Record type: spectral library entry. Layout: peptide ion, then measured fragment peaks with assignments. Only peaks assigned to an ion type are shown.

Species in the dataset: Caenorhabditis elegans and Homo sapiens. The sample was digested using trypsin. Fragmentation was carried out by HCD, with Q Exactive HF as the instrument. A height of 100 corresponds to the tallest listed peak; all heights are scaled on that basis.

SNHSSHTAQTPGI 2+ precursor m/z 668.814
[110.0709, 21] <immonium H>
[127.0865, 8] <internal PG-CO>
[155.0814, 41] <internal PG>
[173.0908, 8] <internal TA>
[189.1224, 9] <y2>
[225.0974, 6] <internal HS>
[286.1757, 100] <y3>
[339.1404, 7] <b3>
[387.2251, 9] <y4>
[751.3123, 7] <b7>
[822.3506, 7] <b8>
[950.4111, 10] <b9>
[1033.4402, 12] <b10-H2O>
[1051.4657, 9] <b10>
[1118.5135, 5] <y11-NH3>
Confidence: 0.99